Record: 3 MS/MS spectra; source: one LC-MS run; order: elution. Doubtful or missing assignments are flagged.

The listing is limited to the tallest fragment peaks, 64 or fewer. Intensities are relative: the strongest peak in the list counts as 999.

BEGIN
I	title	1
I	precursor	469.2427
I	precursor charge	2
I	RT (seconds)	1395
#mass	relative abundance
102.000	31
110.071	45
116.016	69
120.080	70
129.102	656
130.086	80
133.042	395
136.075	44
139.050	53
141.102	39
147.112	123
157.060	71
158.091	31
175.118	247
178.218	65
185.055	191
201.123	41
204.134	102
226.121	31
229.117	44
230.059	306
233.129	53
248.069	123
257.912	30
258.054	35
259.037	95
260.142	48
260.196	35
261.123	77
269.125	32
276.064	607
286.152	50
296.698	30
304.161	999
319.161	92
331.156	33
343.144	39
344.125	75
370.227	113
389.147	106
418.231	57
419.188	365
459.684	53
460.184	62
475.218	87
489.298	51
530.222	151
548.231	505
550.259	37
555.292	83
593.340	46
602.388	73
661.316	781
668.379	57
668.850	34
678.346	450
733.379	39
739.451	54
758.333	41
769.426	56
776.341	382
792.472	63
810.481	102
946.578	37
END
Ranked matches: none found
Some peaks fit a peptide that may have been co-isolated: C(cam)DLEDER [z=2] - 175.118 -> y1, 276.064 -> b2, 304.161 -> y2, 389.147 -> b3, 419.188 -> y3, 548.231 -> y4, 661.316 -> y5, 776.341 -> y6

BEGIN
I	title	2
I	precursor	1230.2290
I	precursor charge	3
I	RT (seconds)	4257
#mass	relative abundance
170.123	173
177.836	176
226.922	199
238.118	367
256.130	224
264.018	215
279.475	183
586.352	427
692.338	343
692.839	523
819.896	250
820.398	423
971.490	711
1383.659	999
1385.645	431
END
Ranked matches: none found

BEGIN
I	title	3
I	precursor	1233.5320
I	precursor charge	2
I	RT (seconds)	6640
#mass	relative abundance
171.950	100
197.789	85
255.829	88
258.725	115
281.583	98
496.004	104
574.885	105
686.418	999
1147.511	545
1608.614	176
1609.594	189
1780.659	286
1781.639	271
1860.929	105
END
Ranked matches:
1) TNFHQRFESPESQASAEQPEM(ox) - possible, 45%
2) other - possible, 55%
Fragment assignments: 1147.511 -> b9

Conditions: Sample source (organism): Homo sapiens. Conditions of this sample: material: retinal pigment epithelium, organelle-enriched fraction; clinical group: no AMD (Minnesota Grading System stage 1). Enzyme: trypsin. The mass spectrometer was Orbitrap Fusion Lumos.